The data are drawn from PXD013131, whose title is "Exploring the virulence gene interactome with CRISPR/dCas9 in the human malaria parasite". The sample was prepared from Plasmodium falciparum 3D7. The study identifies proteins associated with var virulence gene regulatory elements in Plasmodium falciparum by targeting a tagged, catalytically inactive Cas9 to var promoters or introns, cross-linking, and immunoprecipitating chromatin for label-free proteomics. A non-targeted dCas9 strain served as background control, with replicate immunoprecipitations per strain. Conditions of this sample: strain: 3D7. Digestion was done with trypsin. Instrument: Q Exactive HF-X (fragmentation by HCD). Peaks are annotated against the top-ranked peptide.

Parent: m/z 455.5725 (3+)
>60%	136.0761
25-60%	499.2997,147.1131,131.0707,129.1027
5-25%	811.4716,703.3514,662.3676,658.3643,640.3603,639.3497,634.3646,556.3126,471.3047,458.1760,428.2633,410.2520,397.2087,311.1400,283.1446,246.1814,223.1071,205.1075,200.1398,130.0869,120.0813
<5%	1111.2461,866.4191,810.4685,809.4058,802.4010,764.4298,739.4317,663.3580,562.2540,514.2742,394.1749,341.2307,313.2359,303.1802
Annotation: 147.1131 y1 | 246.1814 y2 | 556.3126 y4 | 703.3514 y5 | 866.4191 y6 | 341.2307 b3 | 428.2633 b4 | 499.2997 b5 | 662.3676 b6 | 809.4058 b7 | 129.1027 y1-18 | 130.0869 y1-17 | 639.3497 y5-64 | 410.2520 b4-18 | 313.2359 a3 | 471.3047 a5 | 283.1446 FY-28 internal | 311.1400 FY internal | 458.1760 YM(ox)F internal | 120.0813 immonium F | 136.0761 immonium Y
Possible identities:
  RALSAYM(ox)FYVK (confident)
Modified residues: oxidation on M7
Elemental formula: C64H97N15O16S
Error: -0.1 ppm
Cleavages seen: 7 of 10
Protein: High mobility group protein B2 (PF3D7_0817900, Q8IB14)
Position in protein: 26-36
Organism: Plasmodium falciparum
Precursor neutral mass: 1363.696 Da
Order not fixed by the main ion series: R1-L3, F8-Y9